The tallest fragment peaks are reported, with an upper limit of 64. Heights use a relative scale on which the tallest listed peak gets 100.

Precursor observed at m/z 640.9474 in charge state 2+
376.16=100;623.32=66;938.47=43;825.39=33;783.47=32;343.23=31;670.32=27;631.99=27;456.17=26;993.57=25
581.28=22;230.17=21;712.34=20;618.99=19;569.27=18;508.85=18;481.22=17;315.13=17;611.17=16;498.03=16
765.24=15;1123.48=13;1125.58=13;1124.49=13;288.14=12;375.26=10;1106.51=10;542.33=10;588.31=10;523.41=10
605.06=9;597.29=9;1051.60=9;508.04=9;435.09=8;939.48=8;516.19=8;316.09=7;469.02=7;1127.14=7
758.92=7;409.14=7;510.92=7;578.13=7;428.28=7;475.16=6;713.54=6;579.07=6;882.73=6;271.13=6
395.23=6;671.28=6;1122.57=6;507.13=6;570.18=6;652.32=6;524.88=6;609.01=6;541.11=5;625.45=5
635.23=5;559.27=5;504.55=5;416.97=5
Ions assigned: y2 +LR 288.14, y5 +LPL 611.17, y6 +T 712.34, y7 +L 825.39, y8 +L 938.47, b1 +(+229.16)-L 343.23, b2 +L 456.17, b3 +L 569.27, b4 +T 670.32, b5 +L 783.47, b7 +PL 993.57, b8 +L 1106.51, y4-NH3 481.22, b4-H2O 652.32, a1 315.13, a2 428.28, parent-H2O^2 631.99, b3 isotope 570.18, b4 isotope 671.28, y8 isotope 939.48
Sequence: (+229.16)-LLLTLPLLR (prob. 0.99)
PTMs: a TMT 6/10/11-plex tag on the N-terminus; Theoretical neutral mass: 1279.8794 Da; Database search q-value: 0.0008; Neutral mass: 1279.880 Da; Order taken from the database: P6-L7

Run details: Sample species: Homo sapiens. Cleaved with trypsin. Fragmentation | CID. MS2 resolution: low (0.5 m/z tolerance).